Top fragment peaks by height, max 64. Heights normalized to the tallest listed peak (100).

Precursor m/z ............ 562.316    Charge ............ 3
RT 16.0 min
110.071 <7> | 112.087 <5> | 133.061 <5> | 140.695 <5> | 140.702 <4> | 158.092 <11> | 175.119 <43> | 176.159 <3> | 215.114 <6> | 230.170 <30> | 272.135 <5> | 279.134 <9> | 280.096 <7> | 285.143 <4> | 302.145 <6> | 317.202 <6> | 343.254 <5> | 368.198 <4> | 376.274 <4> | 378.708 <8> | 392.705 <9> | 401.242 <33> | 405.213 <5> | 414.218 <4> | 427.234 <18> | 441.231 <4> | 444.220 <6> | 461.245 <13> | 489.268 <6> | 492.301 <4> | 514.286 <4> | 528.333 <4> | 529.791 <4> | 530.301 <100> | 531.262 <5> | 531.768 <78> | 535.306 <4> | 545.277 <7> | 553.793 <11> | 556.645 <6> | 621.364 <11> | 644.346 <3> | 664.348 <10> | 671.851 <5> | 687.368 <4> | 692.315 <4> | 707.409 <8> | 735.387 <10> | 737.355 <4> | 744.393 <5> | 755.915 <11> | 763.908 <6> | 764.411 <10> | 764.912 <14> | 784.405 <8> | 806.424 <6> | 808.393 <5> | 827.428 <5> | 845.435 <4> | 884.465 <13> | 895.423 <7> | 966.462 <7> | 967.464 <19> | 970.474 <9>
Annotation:
ion	m/z
y1	175.119
y4	444.220
y5 2+	401.242
y11 2+	671.851
b1	343.254
b3	528.333
b7	884.465
b8 2+	621.364
b11 2+	755.915
y1-NH3	158.092
y2-H2O	272.135
precursor-NH3 3+	556.645
imm(R-NH3)	112.087
whole tag	230.170
Peptide matches:
* (+229.16)-IANSGPDK(+229.16)PGN(+0.98)R	0.25

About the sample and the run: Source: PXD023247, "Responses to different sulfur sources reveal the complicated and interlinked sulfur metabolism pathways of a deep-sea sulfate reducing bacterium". Species sampled: Oceanidesulfovibrio marinus. The sample: run type: fraction series; strain: CS1; material: cells. Digested with trypsin. MS instrument: Q Exactive Plus | fragmentation: HCD.